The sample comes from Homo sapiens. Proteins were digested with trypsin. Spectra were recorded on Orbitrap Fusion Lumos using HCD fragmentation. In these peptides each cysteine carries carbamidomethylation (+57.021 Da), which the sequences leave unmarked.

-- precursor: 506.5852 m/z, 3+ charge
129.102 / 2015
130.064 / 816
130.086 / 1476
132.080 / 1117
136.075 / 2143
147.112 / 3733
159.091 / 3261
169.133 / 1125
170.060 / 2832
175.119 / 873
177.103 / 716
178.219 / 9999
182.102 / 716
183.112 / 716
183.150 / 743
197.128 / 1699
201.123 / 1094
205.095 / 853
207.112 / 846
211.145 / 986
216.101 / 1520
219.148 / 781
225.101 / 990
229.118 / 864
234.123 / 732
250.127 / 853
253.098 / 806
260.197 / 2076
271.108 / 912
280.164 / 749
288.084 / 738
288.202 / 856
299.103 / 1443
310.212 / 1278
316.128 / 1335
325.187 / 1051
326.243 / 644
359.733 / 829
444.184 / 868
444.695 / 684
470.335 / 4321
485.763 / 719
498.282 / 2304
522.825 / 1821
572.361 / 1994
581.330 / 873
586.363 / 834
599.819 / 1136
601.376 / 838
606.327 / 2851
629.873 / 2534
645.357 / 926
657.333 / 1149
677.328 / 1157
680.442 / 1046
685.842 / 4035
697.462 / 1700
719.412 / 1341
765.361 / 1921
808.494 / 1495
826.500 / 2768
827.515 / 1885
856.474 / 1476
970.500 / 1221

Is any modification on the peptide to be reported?
No, nothing to report.

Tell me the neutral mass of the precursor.
1516.734 Da, found by subtracting 1.00728 from the m/z and multiplying the difference by 3.

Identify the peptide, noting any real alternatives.
* FGDDLNHISCVIK | firm

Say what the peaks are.
mz,ion
129.102,y1-H2O
130.086,y1-NH3
147.112,y1
177.103,a2
205.095,b2
260.197,y2
288.084,GDD internal
485.763,y8²⁺
599.819,y10²⁺
606.327,y5
657.333,y11²⁺
677.328,b12-H2O²⁺
685.842,y12²⁺
719.412,y6
856.474,y7
970.500,y8

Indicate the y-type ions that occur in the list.
y1, y2, y5, y6, y7, y8, y10, y11 and y12.

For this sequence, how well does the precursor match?
Calculated m/z: 506.5854; error: -0.4 ppm.